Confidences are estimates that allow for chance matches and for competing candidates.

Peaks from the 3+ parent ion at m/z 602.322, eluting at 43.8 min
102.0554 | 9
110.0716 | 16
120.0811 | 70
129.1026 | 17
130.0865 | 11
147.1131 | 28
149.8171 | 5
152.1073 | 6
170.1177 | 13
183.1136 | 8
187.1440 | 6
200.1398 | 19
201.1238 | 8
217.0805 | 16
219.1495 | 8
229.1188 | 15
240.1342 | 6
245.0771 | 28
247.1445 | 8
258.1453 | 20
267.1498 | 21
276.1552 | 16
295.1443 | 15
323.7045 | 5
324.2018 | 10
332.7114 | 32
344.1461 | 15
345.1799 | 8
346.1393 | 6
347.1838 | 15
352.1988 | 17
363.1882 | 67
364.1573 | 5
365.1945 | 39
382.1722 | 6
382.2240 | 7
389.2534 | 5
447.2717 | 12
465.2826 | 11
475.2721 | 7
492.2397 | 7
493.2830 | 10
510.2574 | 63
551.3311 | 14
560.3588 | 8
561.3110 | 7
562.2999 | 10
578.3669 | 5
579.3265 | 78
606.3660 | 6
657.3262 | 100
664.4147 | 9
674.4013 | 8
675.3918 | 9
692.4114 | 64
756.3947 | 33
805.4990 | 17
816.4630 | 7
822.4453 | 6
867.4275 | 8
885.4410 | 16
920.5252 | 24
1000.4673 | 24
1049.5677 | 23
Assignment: NIHK(hib)LLDEVFFSEK
Confidence in the match: fairly high, 90%
Also possible: none
Modifications: hydroxyisobutyrylation on K4
Molecular formula: C84H129N19O25
Bond coverage: 11 of 13
Residues whose order the peaks leave open: N1-H3
Annotated peaks: 147.1131 = y1, 276.1552 = y2, 363.1882 = y3, 510.2574 = y4, 657.3262 = y5, 756.3947 = y6, 885.4410 = y7, 1000.4673 = y8, 365.1945 = b3, 579.3265 = b4, 692.4114 = b5, 805.4990 = b6, 920.5252 = b7, 1049.5677 = b8, 129.1026 = y1-H2O, 130.0865 = y1-NH3, 258.1453 = y2-H2O, 345.1799 = y3-H2O, 867.4275 = y7-H2O, 347.1838 = b3-H2O, 561.3110 = b4-H2O, 562.2999 = b4-NH3, 674.4013 = b5-H2O, 200.1398 = a2, 551.3311 = a4, 664.4147 = a5, 201.1238 = int. LD-CO, 217.0805 = int. SE, 219.1495 = int. VF-CO, 229.1188 = int. LD, 245.0771 = int. DE, 247.1445 = int. VF, 267.1498 = int. FF-CO, 295.1443 = int. FF, 324.2018 = int. HK(hib)-CO, 344.1461 = int. DEV, 352.1988 = int. HK(hib), 465.2826 = int. IHK(hib), 578.3669 = int. IHK(hib)L, 102.0554 = imm. E, 110.0716 = imm. H, 120.0811 = imm. F

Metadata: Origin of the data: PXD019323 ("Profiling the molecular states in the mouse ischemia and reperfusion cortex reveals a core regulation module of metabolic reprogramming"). Organism: Mus musculus. Brain tissue lysed in 8 M urea, reduced, alkylated, trypsin digested; lactylpeptides enriched with pan anti-lactyllysine antibody beads; nanoLC (EASY-nLC 1000, 15 cm C18) on Q Exactive Plus, DDA top 12. The protease used was trypsin. Spectra were acquired by HCD fragmentation; the instrument was Q Exactive Plus.